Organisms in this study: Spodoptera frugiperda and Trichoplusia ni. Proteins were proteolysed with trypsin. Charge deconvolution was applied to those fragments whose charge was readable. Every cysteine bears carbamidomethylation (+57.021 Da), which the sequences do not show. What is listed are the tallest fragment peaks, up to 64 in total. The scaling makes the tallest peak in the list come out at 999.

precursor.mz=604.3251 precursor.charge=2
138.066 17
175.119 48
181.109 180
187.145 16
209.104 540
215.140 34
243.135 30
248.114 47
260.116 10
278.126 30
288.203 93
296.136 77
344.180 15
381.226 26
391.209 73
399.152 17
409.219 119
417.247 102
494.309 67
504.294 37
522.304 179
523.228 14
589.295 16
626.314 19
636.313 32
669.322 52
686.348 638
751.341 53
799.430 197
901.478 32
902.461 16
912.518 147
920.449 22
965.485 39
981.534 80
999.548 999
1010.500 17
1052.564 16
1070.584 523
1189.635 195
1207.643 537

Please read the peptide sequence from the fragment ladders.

Precursor neutral mass is 1206.636 Da (m/z 604.3251, charge state 2+).

Starting from water plus a proton (19.018), the y series reads from the C-terminus:
y1 175.119: +156.101 = R
y2 288.203: +113.084 = L/I
y3 417.247: +129.044 = E
y5 589.295: +172.048 = a gap (could be D + G, in either order)
y6 686.348: +97.053 = P
y7 799.430: +113.082 = L/I
y8 912.518: +113.088 = L/I
y9 999.548: +87.030 = S
y10 1070.584: +71.036 = A
Final y -> MH+: 137.06 = H

b ladder as read from the N-terminus, with a proton (1.007) as the base:
b2 209.104: +208.097 = a gap (could be A + H, in either order)
b3 296.136: +87.032 = S
b4 409.219: +113.083 = L/I
b5 522.304: +113.085 = L/I
b? 920.449: +398.145 = residues left unassigned
Final b -> MH+ less water: 269.18 = a gap (could be L/I + R, in either order)

These singly charged ions give only part of the sequence: HASLLP(172.048 Da)ELR. Leu and Ile weigh the same, so both are written L.

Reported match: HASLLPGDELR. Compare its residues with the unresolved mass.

GD weighs 172.048, for the gap of 172.048.
The peptide's calculated mass is 1206.636 Da.

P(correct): 0.99
Fragment assignments:
y1: 175.119
a2: 181.109
b2: 209.104
int(EL-CO): 215.140
int(EL): 243.135
b3-H2O: 278.126
y2: 288.203
b3: 296.136
a4: 381.226
b4-H2O: 391.209
int(PGDE): 399.152
b4: 409.219
y3: 417.247
a5: 494.309
b5-H2O: 504.294
b5: 522.304
y5: 589.295
y6-NH3: 669.322
y6: 686.348
y7: 799.430
y8: 912.518
b9: 920.449
y9-H2O: 981.534
y9: 999.548
y10: 1070.584
p: 1207.643